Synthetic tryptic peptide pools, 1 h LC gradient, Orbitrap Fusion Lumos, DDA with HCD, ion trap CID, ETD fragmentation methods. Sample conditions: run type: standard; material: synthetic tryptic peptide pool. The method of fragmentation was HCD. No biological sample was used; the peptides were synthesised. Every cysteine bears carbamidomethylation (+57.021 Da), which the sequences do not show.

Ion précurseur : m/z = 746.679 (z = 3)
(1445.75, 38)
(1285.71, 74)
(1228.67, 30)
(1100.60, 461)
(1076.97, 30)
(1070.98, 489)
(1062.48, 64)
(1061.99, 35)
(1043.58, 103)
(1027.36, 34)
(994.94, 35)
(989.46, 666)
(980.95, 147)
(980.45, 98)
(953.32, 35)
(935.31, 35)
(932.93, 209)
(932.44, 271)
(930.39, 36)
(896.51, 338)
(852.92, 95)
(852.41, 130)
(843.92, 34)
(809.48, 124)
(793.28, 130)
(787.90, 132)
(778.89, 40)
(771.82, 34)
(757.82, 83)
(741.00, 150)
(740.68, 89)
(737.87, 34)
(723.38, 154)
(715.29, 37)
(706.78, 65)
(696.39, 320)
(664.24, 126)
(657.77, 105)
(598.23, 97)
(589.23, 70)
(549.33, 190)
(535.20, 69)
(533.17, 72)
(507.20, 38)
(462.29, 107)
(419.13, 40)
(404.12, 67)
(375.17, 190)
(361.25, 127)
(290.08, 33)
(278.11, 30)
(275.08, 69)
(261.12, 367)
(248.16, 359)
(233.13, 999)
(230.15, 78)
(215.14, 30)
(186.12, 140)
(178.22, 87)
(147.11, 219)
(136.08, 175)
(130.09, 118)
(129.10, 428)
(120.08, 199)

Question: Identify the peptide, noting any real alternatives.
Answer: PYNCEECGKGFSIFSTLTK
Confidence in the match: 99%

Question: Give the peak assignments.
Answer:
mz,ion
147.11,y1
248.16,y2
361.25,y3
462.29,y4
549.33,y5
696.39,y6
809.48,y7
896.51,y8
1043.58,y9
1100.60,y10
1285.71,y12
1445.75,y13
723.38,y13++
787.90,y14++
932.44,y16++
989.46,y17++
1070.98,y18++
261.12,b2
375.17,b3
535.20,b4
664.24,b5
793.28,b6
953.32,b7
598.23,b10++
715.29,b12++
771.82,b13++
129.10,y1-H2O
130.09,y1-NH3
230.15,y2-H2O
778.89,y14-H2O++
843.92,y15-NH3++
980.45,y17-H2O++
980.95,y17-NH3++
1061.99,y18-H2O++
1062.48,y18-NH3++
935.31,b7-H2O
589.23,b10-H2O++
930.39,b16-H2O++
233.13,a2
507.20,a4
740.68,precursor-H2O+++
741.00,precursor-NH3+++
186.12,int GK
215.14,int TL
275.08,int NC
278.11,int YN
290.08,int CE
404.12,int NCE
419.13,int CEE
533.17,int NCEE
120.08,F immonium
136.08,Y immonium
932.93,y16++ iso1

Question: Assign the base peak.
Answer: Identity of m/z 233.13: a2 - the first 2 residues (PY), charge 1+, minus CO.

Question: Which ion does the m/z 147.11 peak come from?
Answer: That's y1 at m/z 147.11, in other words the last residue (K), charge 1+.